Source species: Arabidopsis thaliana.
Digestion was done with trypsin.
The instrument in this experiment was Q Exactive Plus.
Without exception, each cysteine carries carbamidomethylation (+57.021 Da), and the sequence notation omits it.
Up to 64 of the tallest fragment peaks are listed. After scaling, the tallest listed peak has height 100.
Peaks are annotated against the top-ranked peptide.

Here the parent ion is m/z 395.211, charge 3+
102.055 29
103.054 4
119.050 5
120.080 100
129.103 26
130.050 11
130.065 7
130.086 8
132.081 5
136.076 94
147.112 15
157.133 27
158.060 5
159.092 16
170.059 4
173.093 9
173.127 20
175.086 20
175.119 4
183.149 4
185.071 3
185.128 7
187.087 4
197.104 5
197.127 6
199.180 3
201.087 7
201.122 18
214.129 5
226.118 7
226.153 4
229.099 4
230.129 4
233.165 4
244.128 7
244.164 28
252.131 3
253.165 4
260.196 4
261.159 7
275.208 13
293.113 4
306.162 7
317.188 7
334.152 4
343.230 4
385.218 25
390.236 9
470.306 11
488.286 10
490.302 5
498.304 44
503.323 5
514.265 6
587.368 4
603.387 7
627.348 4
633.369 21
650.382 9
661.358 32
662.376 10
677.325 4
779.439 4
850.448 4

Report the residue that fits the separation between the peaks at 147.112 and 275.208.
The gap amounts to 128.096; the matching residue is lysine (K) at residue mass 128.095.

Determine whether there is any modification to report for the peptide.
Nope.

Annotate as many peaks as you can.
ion	m/z
immonium E	102.055
immonium F	120.080
y1-18	129.103
y1-17	130.086
y1	147.112
immonium W	159.092
y2	275.208
a2	306.162
y5-17^2	317.188
b2	334.152
y3	390.236
y4	503.323
y5-17	633.369
y5	650.382
y6	779.439

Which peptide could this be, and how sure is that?
FWAEFIDKK
Conf.: secure, 99%

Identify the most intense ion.
The signal at m/z 120.080 corresponds to immonium F, namely the immonium ion of phenylalanine.

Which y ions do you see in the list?
y1, y2, y3, y4, y5 and y6.